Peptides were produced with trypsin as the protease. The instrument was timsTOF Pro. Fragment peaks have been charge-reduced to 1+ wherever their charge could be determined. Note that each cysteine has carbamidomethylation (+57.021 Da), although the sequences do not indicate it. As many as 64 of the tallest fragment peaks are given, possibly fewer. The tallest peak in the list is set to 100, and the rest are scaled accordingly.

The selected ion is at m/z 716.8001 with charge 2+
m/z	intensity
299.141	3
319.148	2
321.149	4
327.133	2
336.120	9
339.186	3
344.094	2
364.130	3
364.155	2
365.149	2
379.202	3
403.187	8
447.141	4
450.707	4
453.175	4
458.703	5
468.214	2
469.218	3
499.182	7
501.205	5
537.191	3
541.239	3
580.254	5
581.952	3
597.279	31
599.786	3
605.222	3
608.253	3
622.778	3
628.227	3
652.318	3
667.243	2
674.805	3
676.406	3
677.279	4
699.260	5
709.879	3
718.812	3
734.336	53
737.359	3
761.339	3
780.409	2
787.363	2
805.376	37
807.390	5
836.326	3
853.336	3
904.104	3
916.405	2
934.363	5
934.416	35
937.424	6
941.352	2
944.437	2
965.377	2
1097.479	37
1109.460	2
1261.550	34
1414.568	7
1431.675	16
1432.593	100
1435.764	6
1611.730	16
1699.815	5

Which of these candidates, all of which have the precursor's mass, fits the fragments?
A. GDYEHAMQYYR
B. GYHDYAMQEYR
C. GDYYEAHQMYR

C, namely GDYYEAHQMYR. Number of matched b and y ions: 2 for A, 0 for B and 12 for C.

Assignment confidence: 99%
Assignments: internal YY 327.133, b3 336.120, y6 2+ 403.187, y7-H2O 2+ 458.703, y3 469.218, b4 499.182, internal YEAH 501.205, y4-NH3 580.254, y4 597.279, b5 628.227, b6 699.260, y5 734.336, y6 805.376, b7 836.326, y7-H2O 916.405, y7 934.416, y8 1097.479, prec 1432.593